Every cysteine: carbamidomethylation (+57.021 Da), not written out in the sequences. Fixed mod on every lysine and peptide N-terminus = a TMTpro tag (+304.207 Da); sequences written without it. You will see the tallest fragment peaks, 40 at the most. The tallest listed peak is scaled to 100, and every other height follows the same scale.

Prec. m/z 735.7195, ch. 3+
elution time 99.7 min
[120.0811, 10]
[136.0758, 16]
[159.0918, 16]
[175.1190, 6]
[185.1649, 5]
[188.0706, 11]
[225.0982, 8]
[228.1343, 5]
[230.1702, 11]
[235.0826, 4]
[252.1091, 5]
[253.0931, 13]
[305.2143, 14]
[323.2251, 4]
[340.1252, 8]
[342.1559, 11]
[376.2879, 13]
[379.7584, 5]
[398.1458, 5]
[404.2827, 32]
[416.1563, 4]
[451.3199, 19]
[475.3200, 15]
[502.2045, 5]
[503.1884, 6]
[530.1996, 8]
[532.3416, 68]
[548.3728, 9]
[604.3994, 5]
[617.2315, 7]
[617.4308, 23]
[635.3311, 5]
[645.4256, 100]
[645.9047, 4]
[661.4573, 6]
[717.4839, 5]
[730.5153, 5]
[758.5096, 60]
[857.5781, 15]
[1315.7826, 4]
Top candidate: VAGLLVLNYSHDYNHW
Estimated probability: 0.90
Molecular formula: C97[13C]7H150N24[15N]2O27; Calculated monoisotopic mass: 2204.1339 Da; Mass error: +1.2 ppm; Bonds covered: 7 of 15; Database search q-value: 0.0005; Protein: Carbamoyl-phosphate synthase [ammonia], mitochondrial (Cps1, P07756); Protein's organism: Rattus norvegicus; Observed mass: 2204.137 Da; Specificity: one end was not made by the enzyme; Order not shown by the fragments: L7-N14, H15-W16
Fragment matches: 342.16 (y2), 404.28 (b1), 475.32 (b2), 532.34 (b3), 645.43 (b4), 758.51 (b5), 857.58 (b6), 376.29 (a1), 617.43 (a4), 730.52 (a5), 225.10 (internal SH), 228.13 (internal LN), 252.11 (internal NH), 253.09 (internal HD), 340.13 (internal SHD), 416.16 (internal HDY), 502.20 (internal NYSH), 503.19 (internal YSHD), 530.20 (internal HDYN), 136.08 (imm Y), 159.09 (imm W), 305.21 (intact tag)

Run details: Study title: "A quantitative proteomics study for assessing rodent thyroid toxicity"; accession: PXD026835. Taxon: Rattus norvegicus. Conditions of this sample: strain: Wistar (RjHan:WI), male; material: liver; fraction: 1. Cleaved with trypsin. Precursors were fragmented using HCD; instrument: Q Exactive HF.